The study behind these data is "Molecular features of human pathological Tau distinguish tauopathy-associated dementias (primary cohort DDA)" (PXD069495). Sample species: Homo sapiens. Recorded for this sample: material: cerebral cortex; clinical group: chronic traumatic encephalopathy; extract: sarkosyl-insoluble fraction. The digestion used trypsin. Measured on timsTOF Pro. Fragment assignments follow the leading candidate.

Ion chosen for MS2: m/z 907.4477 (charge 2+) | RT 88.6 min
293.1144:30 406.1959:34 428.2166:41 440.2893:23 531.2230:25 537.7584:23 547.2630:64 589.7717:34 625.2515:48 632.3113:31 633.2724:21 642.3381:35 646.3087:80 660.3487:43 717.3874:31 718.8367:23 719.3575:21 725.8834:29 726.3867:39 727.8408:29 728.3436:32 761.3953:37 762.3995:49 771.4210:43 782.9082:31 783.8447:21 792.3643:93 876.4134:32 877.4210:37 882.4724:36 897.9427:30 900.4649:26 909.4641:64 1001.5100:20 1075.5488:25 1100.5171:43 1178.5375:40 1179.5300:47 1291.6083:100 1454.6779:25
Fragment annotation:
b4+ 547.2630
b5+ +L 660.3487
b6+ +T 761.3953
b7+ +D 876.4134
b9+ +C[Propionamide]Q 1178.5375
b9++ 589.7717
b10+ +I 1291.6083
b10++ 646.3087
b11+ +Y 1454.6779
b11++ 727.8408
b12++ +E 792.3643
b5-H2O+ 642.3381
b11-H2O++ 718.8367
b12-NH3++ 783.8447
internal YE 293.1144
internal IYE 406.1959
internal DC[Propionamide]QI 531.2230
b11++ isotope 728.3436
Proposed peptide: DRFQLTDC[Propionamide]QIYEVL
Confidence: 99%
Modified residues: propionamide on C8
Chemical formula: C80H124N20O26S
Precursor mass error: +5.1 ppm
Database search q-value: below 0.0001
Protein: Dihydropyrimidinase-related protein 2 (DPYSL2, Q16555)
Position in protein: 172-185
Taxon: Homo sapiens
Observed mass: 1812.881 Da
Peptide ends: one end was not made by the enzyme
Stretches of unproven order: D1-Q4, C8-Q9, V13-L14